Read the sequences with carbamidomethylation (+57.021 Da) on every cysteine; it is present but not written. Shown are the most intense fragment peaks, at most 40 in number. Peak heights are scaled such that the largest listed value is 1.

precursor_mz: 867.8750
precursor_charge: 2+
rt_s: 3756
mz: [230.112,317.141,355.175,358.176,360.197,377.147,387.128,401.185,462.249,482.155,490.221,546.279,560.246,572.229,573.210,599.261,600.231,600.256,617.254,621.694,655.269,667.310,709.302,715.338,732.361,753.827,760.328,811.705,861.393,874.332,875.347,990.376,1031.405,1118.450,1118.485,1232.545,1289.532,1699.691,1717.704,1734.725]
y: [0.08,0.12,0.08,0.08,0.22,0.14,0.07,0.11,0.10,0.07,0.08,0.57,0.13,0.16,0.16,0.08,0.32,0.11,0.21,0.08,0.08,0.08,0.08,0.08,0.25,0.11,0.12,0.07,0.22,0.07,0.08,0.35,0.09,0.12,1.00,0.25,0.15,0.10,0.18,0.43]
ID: TDTQGNPCEWWQGR
How sure: almost certain, 99%
Elemental formula: C73H103N23O25S; Share of listed intensity explained: 59%; Bond coverage: 8 of 13; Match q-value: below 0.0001; Organism: Schizosaccharomyces pombe; Measured neutral mass: 1733.735 Da
Assignments: int. TQ at 230.112 | y3 at 360.197 | y4 at 546.279 | int. PCEW at 573.210 | b6-17 at 600.231 | b6 at 617.254 | y11^2 at 709.302 | y5-17 at 715.338 | y5 at 732.361 | y6 at 861.393 | b8 at 874.332 | y8 at 1118.485 | y9 at 1232.545 | y10 at 1289.532 | precursor at 1734.725

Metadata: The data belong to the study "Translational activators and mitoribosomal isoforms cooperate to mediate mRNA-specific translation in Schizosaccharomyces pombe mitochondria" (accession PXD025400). Source species: Schizosaccharomyces pombe 927. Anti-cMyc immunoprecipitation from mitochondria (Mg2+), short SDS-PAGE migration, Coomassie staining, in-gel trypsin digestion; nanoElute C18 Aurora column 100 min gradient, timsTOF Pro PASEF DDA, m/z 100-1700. Sample conditions: material: mitochondria; extract: anti-cMyc immunoprecipitate. The proteins had been digested by trypsin. Acquisition was done on timsTOF Pro.